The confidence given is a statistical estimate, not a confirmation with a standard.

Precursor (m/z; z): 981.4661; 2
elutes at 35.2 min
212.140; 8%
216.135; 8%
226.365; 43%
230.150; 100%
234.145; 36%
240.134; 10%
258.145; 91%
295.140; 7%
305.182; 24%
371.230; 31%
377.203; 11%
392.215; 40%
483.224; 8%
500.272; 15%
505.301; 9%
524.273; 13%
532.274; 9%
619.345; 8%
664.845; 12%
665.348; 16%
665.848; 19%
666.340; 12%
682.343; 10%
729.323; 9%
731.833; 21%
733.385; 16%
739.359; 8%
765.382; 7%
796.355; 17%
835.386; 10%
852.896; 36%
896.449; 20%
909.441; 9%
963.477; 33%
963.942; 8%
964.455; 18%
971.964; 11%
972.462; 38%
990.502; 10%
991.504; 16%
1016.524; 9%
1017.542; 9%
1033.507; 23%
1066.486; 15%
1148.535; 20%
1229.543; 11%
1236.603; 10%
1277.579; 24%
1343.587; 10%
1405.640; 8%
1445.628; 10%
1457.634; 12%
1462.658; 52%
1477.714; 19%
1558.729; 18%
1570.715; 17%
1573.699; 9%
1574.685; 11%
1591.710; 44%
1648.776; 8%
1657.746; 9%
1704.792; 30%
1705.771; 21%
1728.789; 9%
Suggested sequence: [Carbamidomethyl]-SLLEGQEDHYNNLSASK, probability 75%; else other, probability 25%
Identified fragments: y2-18 = 216.14, a2 = 230.15, y2 = 234.15, b2-18 = 240.13, b2 = 258.15, y3 = 305.18, b3 = 371.23, y4 = 392.22, b4 = 500.27, y5 = 505.30, y6 = 619.35, b12^2 = 729.32, y13^2 = 731.83, y7 = 733.39, y14^2 = 796.36, y15^2 = 852.90, y8 = 896.45, y16^2 = 909.44, precursor-18^2 = 972.46, y9 = 1033.51, b9 = 1066.49, y10 = 1148.54, b10 = 1229.54, y11 = 1277.58, b11 = 1343.59, y12 = 1405.64, y13-17 = 1445.63, b12 = 1457.63, y13 = 1462.66, b13 = 1570.72, y14-18 = 1573.70, y14-17 = 1574.69, y14 = 1591.71, b14 = 1657.75, y15 = 1704.79, b15 = 1728.79

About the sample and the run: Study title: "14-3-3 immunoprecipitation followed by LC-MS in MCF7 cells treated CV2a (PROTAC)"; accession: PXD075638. The biological source of the sample is Homo sapiens. Experimental condition: strain: MCF7; material: cells; extract: pan-14-3-3 immunoprecipitation. Enzymatic digestion was performed using trypsin. Instrument and fragmentation method: Orbitrap Exploris 480, HCD.